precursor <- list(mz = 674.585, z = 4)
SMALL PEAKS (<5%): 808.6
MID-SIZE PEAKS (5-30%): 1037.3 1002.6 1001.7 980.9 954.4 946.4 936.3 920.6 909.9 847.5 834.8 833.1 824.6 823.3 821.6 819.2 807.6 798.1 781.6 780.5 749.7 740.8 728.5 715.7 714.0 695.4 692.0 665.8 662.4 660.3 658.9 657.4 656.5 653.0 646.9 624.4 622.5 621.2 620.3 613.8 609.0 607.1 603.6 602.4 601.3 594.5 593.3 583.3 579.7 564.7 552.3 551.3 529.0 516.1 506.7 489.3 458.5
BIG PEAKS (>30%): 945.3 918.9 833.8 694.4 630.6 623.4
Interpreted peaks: 945.3: b19^2+; 833.8: y16^2+; 694.4: y6; 630.6: b19^3+; 623.4: y5; 552.3: y4; 665.8: b13^2+; 1001.7: b20^2+; 798.1: y15^2+; 609.0: b12^2+; 624.4: y5 M+1; 695.4: y6 M+1; 909.9: b18^2+; 807.6: y7; 551.3: b11^2+; 1037.3: b21^2+
Ranked matches:
1) LKPADFDGDAADLKTGSDALAAFEEK 0.99
Modifications: none; Chemical formula: C118H183N29O43; Monoisotopic mass: 2694.3025 Da; Bond coverage: 9 of 25; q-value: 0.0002; Organism: Acidithiobacillus caldus; Observed mass: 2694.311 Da

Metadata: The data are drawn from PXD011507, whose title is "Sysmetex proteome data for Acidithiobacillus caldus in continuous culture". Sampled organism(s): Acidithiobacillus caldus. Sample conditions: strain: DSM 8584; genome: GCF_000175575.2; setting: axenic continuous culture, 38 °C; medium: Mackintosh basal salt medium with 5 mM potassium tetrathionate, pH 2.0. Peptides were generated by digestion with trypsin. Recorded with CID fragmentation (instrument: LTQ Orbitrap Elite). Low-resolution MS/MS; allow 0.5 m/z on fragment masses.